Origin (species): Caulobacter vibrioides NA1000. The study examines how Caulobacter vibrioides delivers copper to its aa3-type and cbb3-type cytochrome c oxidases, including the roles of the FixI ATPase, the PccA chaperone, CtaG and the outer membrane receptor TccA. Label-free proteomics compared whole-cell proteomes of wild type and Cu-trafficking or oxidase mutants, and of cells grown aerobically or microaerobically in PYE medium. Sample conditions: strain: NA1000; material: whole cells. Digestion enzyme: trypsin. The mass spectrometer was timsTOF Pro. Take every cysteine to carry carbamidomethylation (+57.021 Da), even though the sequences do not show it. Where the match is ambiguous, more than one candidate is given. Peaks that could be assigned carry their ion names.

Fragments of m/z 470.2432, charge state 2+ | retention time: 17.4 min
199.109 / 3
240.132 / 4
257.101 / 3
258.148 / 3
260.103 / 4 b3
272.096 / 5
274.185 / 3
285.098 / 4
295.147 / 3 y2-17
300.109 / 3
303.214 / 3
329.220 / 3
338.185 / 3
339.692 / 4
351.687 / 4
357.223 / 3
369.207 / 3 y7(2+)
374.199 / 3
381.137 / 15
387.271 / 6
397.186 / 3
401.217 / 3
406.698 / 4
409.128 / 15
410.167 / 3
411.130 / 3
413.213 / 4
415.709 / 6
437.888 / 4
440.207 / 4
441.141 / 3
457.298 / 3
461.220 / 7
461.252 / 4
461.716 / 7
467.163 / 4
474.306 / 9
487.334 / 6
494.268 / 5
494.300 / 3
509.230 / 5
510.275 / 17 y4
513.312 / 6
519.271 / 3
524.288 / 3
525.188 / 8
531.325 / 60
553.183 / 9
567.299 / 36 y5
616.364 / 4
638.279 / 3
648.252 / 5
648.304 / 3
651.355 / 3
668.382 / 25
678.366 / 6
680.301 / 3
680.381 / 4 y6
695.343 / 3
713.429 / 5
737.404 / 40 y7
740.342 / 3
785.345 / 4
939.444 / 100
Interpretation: AMGLGPTHR (0.99)
Elemental formula: C39H66N14O11S
Monoisotopic mass: 938.4756 Da
Precursor error: -4.0 ppm
Intensity explained: 20%
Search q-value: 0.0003
Observed mass: 938.472 Da
Residues whose order the peaks leave open: A1-M2, P6-R9